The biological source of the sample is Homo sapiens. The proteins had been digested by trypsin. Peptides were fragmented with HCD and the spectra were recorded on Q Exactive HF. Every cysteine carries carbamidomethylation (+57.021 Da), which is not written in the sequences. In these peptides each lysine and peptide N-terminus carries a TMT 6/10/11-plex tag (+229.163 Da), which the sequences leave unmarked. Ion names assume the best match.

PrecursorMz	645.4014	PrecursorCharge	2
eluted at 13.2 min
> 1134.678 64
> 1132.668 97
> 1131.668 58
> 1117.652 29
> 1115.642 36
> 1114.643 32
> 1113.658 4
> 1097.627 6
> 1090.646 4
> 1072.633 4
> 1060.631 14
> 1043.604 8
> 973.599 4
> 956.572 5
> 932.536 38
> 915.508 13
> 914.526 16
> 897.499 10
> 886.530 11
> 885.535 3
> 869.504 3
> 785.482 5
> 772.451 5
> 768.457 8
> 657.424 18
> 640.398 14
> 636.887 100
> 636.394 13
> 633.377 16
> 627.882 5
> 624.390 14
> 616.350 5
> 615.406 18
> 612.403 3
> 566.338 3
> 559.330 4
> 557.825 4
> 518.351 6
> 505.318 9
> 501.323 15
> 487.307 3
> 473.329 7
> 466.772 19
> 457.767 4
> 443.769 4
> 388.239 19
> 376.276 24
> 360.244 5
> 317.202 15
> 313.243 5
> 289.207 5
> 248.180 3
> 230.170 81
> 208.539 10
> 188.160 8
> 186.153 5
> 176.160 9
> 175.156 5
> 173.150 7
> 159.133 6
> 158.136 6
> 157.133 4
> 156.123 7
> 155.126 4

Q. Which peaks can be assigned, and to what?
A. 636.887 prec-NH3(2+) | 230.170 intact tag | 376.276 y1 | 388.239 b2 | 657.424 b4 | 914.526 b6 | 633.377 y3 | 501.323 b3 | 317.202 b1 | 640.398 b4-NH3 | 636.394 prec-H2O(2+) | 886.530 a6 | 897.499 b6-NH3 | 505.318 y2 | 768.457 b5-NH3 | 473.329 a3 | 772.451 y4-NH3 | 360.244 a2 | 289.207 a1 | 785.482 b5 | 616.350 y3-NH3 | 956.572 y6-NH3 | 973.599 y6 | 457.767 b6(2+) | 885.535 y5-NH3 | 487.307 y6(2+)

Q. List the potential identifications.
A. SALRQEK
Confidence: 0.99

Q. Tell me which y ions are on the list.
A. y1, y2, y3 and y6.

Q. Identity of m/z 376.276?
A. m/z 376.276 represents y1, namely the last residue (K), charge 1+.

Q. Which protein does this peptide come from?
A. Catenin delta-1 (CTNND1, O60716), residues 704 to 710.

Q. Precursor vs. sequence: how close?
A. Referenced to the computed m/z of 645.4007, the error is +1.1 ppm.